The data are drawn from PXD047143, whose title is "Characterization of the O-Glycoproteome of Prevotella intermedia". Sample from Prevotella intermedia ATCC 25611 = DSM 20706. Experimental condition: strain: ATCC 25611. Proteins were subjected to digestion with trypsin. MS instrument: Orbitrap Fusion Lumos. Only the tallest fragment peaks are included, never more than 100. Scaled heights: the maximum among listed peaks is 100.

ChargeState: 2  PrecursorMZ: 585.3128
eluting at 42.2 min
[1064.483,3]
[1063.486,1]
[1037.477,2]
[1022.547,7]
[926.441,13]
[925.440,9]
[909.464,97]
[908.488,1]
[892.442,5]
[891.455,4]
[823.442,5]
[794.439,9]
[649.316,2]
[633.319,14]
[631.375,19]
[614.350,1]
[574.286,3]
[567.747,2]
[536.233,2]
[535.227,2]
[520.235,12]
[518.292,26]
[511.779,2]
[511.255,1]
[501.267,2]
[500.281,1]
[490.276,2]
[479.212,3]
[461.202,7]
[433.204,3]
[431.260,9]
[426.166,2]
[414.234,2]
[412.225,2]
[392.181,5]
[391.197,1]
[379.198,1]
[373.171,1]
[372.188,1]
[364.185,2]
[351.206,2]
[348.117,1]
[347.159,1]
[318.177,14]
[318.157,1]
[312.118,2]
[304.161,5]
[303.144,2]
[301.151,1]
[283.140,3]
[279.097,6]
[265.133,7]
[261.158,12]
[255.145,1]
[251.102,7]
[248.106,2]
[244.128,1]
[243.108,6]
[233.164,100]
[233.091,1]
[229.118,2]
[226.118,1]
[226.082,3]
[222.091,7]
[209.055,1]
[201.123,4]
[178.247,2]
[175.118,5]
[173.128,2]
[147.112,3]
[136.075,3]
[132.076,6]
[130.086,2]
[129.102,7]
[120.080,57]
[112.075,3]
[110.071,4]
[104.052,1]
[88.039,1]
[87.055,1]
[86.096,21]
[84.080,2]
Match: FIN(deam)YISLGNK
Reliability: secure, 99%
Alternative assignments: nothing close
Modifications: deamidation on N3
Formula: C55H84N12O16
Theoretical neutral mass: 1168.6128 Da
Explained intensity: 73%
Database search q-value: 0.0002
Measured neutral mass: 1168.611 Da
Order not shown by the fragments: none
Explained peaks: 84.08 (K-NH3 immonium); 86.10 (L/I immonium); 87.06 (N immonium); 120.08 (F immonium); 129.10 (y1-H2O); 130.09 (y1-NH3); 136.08 (Y immonium); 147.11 (y1); 173.13 (internal-IS-CO); 201.12 (internal-IS); 229.12 (internal-IN(deam)); 233.16 (a2); 244.13 (y2-NH3); 251.10 (internal-N(deam)Y-CO); 261.16 (b2); 279.10 (internal-N(deam)Y); 301.15 (y3-NH3); 318.18 (y3); 364.19 (internal-YIS); 372.19 (internal-SLGN); 392.18 (internal-IN(deam)Y); 414.23 (y4-NH3); 431.26 (y4); 479.21 (internal-N(deam)YIS); 500.28 (y5-H2O); 501.27 (y5-NH3); 511.78 (y9^2); 518.29 (y5); 614.35 (y6-NH3); 631.38 (y6); 794.44 (y7); 891.46 (b8-H2O); 892.44 (b8-NH3); 909.46 (b8); 1022.55 (y9)